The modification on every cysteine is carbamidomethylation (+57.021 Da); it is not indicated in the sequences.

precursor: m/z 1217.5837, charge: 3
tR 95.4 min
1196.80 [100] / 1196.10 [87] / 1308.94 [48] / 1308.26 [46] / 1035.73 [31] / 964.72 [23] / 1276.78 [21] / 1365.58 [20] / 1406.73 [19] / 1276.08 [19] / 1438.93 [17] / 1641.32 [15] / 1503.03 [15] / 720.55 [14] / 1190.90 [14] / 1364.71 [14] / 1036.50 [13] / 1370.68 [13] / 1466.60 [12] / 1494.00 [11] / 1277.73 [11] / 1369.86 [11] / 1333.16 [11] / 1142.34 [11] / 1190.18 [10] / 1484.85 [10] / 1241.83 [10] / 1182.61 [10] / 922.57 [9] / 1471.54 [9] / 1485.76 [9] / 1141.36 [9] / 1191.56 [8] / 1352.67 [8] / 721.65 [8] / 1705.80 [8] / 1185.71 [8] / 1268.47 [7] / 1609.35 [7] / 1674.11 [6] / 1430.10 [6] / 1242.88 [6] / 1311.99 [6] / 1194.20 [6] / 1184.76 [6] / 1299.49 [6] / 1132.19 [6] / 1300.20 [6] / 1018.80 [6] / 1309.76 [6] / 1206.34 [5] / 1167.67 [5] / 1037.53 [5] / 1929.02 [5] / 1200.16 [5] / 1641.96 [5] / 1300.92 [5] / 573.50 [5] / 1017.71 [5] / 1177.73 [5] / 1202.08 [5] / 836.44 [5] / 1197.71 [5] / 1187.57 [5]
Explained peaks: [(573.50, "y5"), (720.55, "y6"), (1184.76, "y10"), (1241.83, "y11"), (1369.86, "y12"), (1484.85, "y13"), (1194.20, "y21^2"), (1308.26, "y23^2"), (1364.71, "y24^2"), (922.57, "b7"), (1035.73, "b8"), (1141.36, "b19^2"), (1167.67, "y10-17"), (1352.67, "y12-17"), (1017.71, "b8-18"), (1018.80, "b8-17"), (1132.19, "b19-18^2"), (1196.10, "b20-18^2"), (964.72, "y8 or y17^2"), (721.65, "y6+i"), (1242.88, "y11+i"), (1485.76, "y13+i")]
Possible peptides:
1. KIEFEQFLPMM[Oxidation]QAISNNKDQGGYEDFVEGLR with an M+1 precursor - 0.85
Mods: oxidation on M11 | Theoretical neutral mass: 3648.7229 Da | Intensity explained: 39% | Backbone bonds with an ion: 9 of 30 | Source protein: Myosin light chain 1/3, skeletal muscle isoform (Myl1, P05977) | Organism: Mus musculus | Residues the ladder does not order: K1-F7, P9-M10, M11-K18, G22-D25, V27-R31

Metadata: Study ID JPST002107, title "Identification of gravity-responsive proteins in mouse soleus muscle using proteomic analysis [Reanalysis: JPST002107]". The sample was taken from Mus musculus. Protease used: trypsin. Recorded with CID fragmentation (instrument: LTQ Orbitrap Elite). The fragment scans are low resolution (about ±0.5 m/z).